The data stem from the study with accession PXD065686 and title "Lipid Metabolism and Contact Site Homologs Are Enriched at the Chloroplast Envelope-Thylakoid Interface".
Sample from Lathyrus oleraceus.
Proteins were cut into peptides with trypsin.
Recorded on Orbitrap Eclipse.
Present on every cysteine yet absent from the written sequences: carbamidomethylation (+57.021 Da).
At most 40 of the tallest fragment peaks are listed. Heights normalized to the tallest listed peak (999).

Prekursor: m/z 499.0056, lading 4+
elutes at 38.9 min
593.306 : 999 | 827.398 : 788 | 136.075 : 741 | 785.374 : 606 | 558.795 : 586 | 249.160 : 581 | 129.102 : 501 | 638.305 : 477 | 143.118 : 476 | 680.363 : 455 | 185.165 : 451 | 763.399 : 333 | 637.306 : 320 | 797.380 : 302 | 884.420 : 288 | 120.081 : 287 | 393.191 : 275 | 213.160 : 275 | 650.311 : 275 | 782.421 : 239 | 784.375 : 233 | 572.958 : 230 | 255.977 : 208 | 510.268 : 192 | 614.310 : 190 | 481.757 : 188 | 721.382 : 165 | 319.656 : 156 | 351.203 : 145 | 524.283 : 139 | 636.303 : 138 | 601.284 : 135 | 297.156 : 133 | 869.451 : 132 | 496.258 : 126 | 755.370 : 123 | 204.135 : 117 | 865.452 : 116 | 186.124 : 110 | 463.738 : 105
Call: YIDDLKEPGPSGKPYSAR - 90%
Chemical formula: C89H137N23O29; Error: -1.0 ppm; Explained intensity: 34%; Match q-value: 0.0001; Order taken from the database: Y1-I2, D3-E7, S11-K13, Y15-R18
Fragment ions: 136.08 immonium Y; 249.16 a_2; 297.16 y_5^2; 481.76 y_9^2; 496.26 y_4; 510.27 y_10^2; 524.28 PGPSGK internal; 558.80 y_11^2; 572.96 y_16^3; 593.31 y_5; 614.31 y_12-H2O^2; 865.45 y_8